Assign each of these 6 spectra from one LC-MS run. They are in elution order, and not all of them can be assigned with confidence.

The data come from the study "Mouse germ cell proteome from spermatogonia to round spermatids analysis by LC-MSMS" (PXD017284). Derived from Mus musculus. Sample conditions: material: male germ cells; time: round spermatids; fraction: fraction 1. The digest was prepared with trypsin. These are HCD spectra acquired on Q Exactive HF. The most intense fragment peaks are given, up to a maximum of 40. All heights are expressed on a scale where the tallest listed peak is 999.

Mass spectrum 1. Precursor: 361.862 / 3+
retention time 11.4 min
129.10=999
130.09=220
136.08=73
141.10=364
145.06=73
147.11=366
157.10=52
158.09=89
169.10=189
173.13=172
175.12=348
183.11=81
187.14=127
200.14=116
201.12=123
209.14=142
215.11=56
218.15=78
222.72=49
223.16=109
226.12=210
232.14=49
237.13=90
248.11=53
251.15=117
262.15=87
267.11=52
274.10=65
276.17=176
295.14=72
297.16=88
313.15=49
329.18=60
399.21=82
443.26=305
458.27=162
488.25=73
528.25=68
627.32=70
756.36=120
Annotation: 147.11 y1 +K | 218.15 y2 +A | 443.26 y4 +PQ | 169.10 b2 +(+26)-AA | 313.15 b4 +SG | 129.10 y1-H2O | 130.09 y1-NH3 | 200.14 y2-H2O | 201.12 y2-NH3 | 329.18 y3-NH3 | 295.14 b4-H2O | 141.10 a2 | 274.10 int SGE | 297.16 int PQA
Best hit: (+26)-AASGEAKPQAK
Estimated probability: 90%
Precursor neutral mass: 1082.564 Da | Order not shown by the fragments: A1-A2, S3-G4, E5-K7, P8-Q9

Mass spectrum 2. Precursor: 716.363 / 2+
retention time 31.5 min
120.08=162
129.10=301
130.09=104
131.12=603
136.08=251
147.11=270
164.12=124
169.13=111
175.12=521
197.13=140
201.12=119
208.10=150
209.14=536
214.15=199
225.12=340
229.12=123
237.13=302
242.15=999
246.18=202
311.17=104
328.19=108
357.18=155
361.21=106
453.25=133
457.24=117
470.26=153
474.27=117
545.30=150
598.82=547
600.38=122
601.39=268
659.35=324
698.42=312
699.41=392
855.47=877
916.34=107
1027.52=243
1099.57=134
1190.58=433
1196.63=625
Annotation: 147.11 y1 +K | 545.30 y5 | 659.35 y6 +N | 855.47 y8 +PV | 1027.52 y10 +GD | 1190.58 y11 +Y | 242.15 b2 +LQ | 129.10 y1-H2O | 130.09 y1-NH3 | 201.12 y2-NH3 | 457.24 y4-NH3 | 225.12 b2-NH3 | 214.15 a2 | 169.13 int PV-CO | 197.13 int PV | 311.17 int PVN | 136.08 Y immonium
Best hit: LQYGDPVNAQQAK
Estimated probability: 99%
Formula: C62H98N18O21 | Precursor neutral mass: 1430.711 Da | Order not shown by the fragments: L1-Q2, G4-D5, P6-V7, A9-A12

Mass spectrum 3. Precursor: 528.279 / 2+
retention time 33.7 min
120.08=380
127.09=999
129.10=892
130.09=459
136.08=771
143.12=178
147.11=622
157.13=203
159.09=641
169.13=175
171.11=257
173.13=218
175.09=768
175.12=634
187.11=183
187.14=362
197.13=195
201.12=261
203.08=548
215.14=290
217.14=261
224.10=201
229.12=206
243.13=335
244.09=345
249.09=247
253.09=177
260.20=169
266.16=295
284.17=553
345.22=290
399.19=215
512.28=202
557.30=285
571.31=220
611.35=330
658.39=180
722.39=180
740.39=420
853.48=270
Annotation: 147.11 y1 +K | 284.17 y2 +H | 399.19 y3 +N(deam) | 512.28 y4 +I | 611.35 y5 +V | 740.39 y6 +E | 853.48 y7 +I | 203.08 b2 +AM | 129.10 y1-H2O | 130.09 y1-NH3 | 266.16 y2-H2O | 722.39 y6-H2O | 175.09 a2
Best hit: AMIEVIN(deam)HK
Estimated probability: 99%
Formula: C46H78N12O14S | Precursor neutral mass: 1054.543 Da | Order not shown by the fragments: A1-M2

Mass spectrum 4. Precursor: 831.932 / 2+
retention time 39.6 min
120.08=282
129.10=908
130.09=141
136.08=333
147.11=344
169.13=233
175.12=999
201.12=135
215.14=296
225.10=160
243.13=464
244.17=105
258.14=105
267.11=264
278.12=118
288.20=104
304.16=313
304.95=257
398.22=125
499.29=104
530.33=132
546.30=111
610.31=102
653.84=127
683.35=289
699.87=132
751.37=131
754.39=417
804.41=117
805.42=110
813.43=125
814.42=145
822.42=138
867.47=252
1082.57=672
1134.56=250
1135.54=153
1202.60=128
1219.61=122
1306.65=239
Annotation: 175.12 y1 +R | 304.16 y2 +E | 546.30 y4 +LE | 683.35 y5 +H | 754.39 y6 +A | 867.47 y7 +I | 1082.57 y9 +SQ | 1219.61 y10 +H | 610.31 y10(2+) | 1306.65 y11 +S | 653.84 y11(2+) | 243.13 b2 +LE | 1202.60 y10-NH3 | 215.14 a2 | 822.42 precursor-H2O(2+) | 201.12 int IS | 225.10 int SH
Best hit: LEISHSQIAHLEER isolated at M+1
Estimated probability: 99%
Formula: C71H116N22O24 | Precursor neutral mass: 1661.849 Da (M+1 peak) | Order not shown by the fragments: L1-E2, S6-Q7, L11-E12

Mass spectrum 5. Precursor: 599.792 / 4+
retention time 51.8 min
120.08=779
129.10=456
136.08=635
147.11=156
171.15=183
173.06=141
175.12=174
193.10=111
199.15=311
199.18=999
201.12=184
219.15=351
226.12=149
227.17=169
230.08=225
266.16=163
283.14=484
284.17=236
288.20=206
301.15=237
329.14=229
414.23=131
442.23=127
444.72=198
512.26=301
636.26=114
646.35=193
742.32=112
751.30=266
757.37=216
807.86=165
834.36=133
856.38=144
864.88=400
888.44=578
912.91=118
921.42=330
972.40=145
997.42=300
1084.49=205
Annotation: 147.11 y1 +K | 284.17 y2 +H | 512.26 y4 +PM | 757.37 y7 +GST | 807.86 y14(2+) | 864.88 y15(2+) +N | 921.42 y16(2+) +I | 227.17 b2 +LI | 129.10 y1-H2O | 266.16 y2-H2O | 742.32 y13-H2O(2+) | 856.38 y15-NH3(2+) | 912.91 y16-NH3(2+) | 199.18 a2 | 230.08 int GDG | 329.14 int GDGV
Best hit: LIGDGVINLNERDDN(deam)GSTPMHK
Estimated probability: 70%
Next best: LIGDGVINLN(deam)ERDDNGSTPMHK 10%; another sequence or form 20%
Precursor neutral mass: 2395.139 Da

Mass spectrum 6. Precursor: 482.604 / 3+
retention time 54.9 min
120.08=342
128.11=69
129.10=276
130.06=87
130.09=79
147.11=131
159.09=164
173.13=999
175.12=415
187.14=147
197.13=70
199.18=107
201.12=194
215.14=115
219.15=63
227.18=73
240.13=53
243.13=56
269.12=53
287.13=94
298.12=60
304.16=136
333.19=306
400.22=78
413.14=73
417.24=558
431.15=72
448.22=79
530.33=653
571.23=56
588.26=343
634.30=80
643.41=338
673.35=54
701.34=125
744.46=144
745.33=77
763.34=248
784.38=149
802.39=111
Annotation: 175.12 y1 +R | 304.16 y2 +E | 417.24 y3 +L | 530.33 y4 +I | 643.41 y5 +L | 744.46 y6 +T | 588.26 b5 | 701.34 b6 +I | 802.39 b7 +T | 287.13 y2-NH3 | 400.22 y3-NH3 | 240.13 b2-NH3 | 120.08 b2-H2O(2+) | 571.23 b5-NH3 | 784.38 b7-H2O | 673.35 a6 | 187.14 int IT-CO | 197.13 int IT-H2O | 199.18 int LI-CO | 215.14 int IT | 227.18 int LI | 243.13 int LE
Best hit: KQSEDITLILER isolated at M+1
Estimated probability: 99%
Formula: C62H109N17O22 | Precursor neutral mass: 1444.790 Da (M+1 peak) | Order not shown by the fragments: K1-D5